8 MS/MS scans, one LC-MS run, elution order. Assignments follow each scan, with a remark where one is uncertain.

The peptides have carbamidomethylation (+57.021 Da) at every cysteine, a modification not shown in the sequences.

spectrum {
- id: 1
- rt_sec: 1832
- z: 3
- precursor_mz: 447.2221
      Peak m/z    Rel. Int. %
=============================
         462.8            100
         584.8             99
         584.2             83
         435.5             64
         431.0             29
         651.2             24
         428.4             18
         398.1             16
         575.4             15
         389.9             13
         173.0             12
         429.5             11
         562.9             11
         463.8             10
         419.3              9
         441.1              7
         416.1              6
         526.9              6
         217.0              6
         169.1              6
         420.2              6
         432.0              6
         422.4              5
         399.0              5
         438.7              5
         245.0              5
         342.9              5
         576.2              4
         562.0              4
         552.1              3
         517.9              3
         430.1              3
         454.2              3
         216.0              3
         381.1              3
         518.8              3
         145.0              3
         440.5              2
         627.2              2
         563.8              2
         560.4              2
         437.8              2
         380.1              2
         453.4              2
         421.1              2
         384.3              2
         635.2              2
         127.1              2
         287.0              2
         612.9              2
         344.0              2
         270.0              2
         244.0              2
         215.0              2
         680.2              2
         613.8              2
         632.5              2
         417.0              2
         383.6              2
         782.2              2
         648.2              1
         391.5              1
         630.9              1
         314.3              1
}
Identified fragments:
- 419.3: y(7)^2
- 462.8: y(8)^2
- 584.2: y(10)^2
- 389.9: y(10)^3
- 428.4: y(11)^3
- 173.0: b(2)
- 416.1: b(4)
- 575.4: y(10)-H2O^2
- 398.1: b(4)-H2O
- 145.0: a(2)
- 399.0: b(4)-H2O+i
- 417.0: b(4)+i
Peptide: GDNQ[Deamidated]SPIELHTK 35%; alternatively GDN[Deamidated]QSPIELHTK 25%; alternatively anything else 40%
These differ only in where the modification sits.

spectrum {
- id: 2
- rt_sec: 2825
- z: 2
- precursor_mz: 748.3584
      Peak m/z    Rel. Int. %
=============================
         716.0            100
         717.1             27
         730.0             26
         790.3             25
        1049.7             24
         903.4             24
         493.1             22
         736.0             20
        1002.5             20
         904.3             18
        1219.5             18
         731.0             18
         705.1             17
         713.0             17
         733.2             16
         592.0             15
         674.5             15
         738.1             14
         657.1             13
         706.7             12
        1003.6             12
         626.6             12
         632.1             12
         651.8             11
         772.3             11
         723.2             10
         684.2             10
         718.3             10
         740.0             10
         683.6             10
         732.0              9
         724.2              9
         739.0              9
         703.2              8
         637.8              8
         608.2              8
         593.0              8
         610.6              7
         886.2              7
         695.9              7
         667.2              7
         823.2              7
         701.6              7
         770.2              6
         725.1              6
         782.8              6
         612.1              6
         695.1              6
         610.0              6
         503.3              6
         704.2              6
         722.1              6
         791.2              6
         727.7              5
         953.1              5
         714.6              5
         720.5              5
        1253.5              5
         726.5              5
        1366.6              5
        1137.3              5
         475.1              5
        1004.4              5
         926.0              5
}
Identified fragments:
- 657.1: y(6)
- 772.3: y(7)
- 886.2: y(8)
- 1049.7: y(9)
- 1219.5: y(11)
- 1137.3: b(10)
Peptide: YLGLYNDPNSN[Deamidated]PK 40%; alternatively YLGLYNDPN[Deamidated]SNPK 30%; alternatively anything else 30%
These differ only in where the modification sits.

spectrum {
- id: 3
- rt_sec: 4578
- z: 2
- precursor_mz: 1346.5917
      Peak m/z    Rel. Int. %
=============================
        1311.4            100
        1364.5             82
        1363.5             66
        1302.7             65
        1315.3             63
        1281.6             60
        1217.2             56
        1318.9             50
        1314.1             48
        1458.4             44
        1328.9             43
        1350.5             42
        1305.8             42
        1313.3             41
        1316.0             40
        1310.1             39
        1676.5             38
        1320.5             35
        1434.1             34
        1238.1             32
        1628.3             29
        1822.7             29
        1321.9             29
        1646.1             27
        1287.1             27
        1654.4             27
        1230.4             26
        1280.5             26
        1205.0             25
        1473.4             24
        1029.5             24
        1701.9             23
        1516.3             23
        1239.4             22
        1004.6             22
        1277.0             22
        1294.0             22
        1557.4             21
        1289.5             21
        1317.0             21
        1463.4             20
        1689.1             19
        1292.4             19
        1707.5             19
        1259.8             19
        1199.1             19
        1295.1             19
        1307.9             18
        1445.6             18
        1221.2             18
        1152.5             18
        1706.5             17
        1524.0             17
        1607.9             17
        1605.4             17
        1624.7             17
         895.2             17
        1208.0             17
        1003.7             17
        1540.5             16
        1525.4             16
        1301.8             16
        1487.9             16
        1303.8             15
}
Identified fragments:
- 1152.5: y(10)
- 1364.5: y(12)
- 1822.7: y(16)
- 1540.5: b(15)
- 1445.6: y(13)-H2O
Peptide: APLATGEDDDDEVPDLVEN[Deamidated]FDEASK 20%; alternatively APLATGEDDDDEVPDLVENFDEASK via the M+1 peak 5%; alternatively anything else 75%
The extra dalton could be deamidation or an isotope peak.

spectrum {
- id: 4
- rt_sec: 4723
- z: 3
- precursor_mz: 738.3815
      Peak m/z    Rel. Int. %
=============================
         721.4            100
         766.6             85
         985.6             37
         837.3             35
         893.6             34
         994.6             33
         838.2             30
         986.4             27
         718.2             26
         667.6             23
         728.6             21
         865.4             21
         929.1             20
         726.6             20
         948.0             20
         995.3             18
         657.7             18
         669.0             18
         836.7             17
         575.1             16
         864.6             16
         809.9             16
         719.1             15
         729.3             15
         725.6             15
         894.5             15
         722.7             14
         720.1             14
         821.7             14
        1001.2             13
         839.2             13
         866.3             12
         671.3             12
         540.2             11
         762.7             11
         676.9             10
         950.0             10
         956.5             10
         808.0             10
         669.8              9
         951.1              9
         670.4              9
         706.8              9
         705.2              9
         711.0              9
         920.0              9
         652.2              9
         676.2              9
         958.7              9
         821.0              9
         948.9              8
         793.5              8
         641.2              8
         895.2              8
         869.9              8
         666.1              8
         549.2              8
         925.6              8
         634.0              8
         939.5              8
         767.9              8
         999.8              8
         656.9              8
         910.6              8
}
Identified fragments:
- 837.3: y(15)^2
- 893.6: y(16)^2
- 950.0: y(17)^2
- 634.0: y(17)^3
- 540.2: b(5)
Peptide: IAELLGM[Oxidation]DLASLEITAHNER via the M+1 peak 30%; alternatively anything else 70%

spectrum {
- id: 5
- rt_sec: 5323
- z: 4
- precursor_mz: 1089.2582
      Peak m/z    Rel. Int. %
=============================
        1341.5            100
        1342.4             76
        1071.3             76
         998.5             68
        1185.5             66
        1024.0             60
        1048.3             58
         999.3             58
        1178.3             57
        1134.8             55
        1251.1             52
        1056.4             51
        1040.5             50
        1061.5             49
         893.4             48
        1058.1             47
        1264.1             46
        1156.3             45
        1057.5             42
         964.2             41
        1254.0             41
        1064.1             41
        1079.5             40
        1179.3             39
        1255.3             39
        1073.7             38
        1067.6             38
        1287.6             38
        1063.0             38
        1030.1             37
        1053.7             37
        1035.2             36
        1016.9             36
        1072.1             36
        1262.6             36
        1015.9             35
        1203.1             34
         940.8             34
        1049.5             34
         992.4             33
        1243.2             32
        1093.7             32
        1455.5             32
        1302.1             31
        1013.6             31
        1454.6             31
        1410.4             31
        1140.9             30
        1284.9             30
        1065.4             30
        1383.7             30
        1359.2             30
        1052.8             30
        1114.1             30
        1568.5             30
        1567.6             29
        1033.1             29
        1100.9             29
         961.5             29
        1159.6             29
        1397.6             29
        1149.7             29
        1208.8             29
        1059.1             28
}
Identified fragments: none made
Peptide: no peptide assigned

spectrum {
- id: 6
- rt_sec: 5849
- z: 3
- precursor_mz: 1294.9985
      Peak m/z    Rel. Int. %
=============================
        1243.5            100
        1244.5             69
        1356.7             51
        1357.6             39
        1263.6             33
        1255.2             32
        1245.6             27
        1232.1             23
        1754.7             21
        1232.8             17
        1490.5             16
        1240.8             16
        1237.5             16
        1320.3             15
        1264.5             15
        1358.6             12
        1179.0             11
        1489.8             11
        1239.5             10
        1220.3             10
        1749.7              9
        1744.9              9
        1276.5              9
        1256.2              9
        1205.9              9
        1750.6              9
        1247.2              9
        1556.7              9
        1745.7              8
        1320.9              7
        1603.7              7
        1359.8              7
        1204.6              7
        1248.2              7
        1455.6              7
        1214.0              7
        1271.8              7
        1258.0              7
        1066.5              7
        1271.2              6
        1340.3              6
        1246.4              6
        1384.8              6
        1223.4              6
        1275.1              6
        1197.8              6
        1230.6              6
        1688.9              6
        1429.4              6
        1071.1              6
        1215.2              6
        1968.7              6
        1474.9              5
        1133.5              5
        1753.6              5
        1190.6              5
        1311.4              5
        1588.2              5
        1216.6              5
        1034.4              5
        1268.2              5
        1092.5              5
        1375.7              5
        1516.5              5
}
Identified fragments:
- 1243.5: y(11)
- 1356.7: y(12)
- 1455.6: y(13)
- 1556.7: y(14)
- 1749.7: b(15)
- 1214.0: b(21)^2
- 1263.6: b(22)^2
- 1320.3: b(23)^2
- 1744.9: b(31)-H2O^2
- 1489.8: b(13) or b(26)^2
- 1244.5: y(11)+i
- 1357.6: y(12)+i
- 1750.6: b(15)+i
Peptide: DSEDVYNLKNPTLFIFAENDTVIPLEQVSTLTQK via the M+1 peak 75%; alternatively anything else 25%

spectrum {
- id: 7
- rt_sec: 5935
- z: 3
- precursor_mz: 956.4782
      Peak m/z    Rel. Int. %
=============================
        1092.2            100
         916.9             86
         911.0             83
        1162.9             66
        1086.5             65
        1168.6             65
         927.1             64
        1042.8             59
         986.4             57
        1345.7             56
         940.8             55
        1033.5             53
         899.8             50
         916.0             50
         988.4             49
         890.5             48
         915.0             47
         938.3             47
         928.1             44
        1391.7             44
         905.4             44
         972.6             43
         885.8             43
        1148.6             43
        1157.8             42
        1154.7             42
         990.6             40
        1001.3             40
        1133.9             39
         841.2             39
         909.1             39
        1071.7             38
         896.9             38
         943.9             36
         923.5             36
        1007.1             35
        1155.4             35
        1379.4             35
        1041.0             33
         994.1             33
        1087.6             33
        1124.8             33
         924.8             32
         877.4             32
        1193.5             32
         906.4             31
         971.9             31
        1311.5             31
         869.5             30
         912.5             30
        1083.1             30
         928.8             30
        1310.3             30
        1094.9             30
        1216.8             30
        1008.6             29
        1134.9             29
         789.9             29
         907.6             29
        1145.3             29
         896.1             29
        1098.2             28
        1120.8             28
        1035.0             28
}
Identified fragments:
- 1154.7: y(10)
- 916.0: y(16)^2
- 1168.6: b(12)
- 1120.8: b(21)^2
Peptide: GQGNWGPPGGEMTFSIPTHKCGLVIGR[Methyl] 20%; alternatively GQGNWGPPGGEMTFSIPTHK[Methyl]CGLVIGR 10%; alternatively anything else 70%
These differ only in where the modification sits.

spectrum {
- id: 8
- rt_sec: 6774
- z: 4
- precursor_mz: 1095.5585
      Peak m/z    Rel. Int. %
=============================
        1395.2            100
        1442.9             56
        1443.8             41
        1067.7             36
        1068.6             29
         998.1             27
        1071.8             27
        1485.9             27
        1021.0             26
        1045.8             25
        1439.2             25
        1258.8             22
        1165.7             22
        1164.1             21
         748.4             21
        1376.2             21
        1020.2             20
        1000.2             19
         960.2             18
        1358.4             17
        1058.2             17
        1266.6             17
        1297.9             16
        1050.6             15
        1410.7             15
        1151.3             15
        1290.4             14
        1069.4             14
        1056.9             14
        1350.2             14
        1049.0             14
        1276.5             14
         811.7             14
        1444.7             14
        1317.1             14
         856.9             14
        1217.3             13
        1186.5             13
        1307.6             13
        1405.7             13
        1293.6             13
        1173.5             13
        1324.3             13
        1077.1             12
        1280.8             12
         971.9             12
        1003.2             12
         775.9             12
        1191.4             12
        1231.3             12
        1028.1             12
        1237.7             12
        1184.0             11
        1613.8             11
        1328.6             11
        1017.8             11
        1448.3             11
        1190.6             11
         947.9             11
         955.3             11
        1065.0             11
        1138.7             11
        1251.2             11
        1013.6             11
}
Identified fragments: none made
Peptide: none found

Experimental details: Proteins were cut into peptides with trypsin. The method of fragmentation was CID. Fragment tolerance: 0.5 m/z.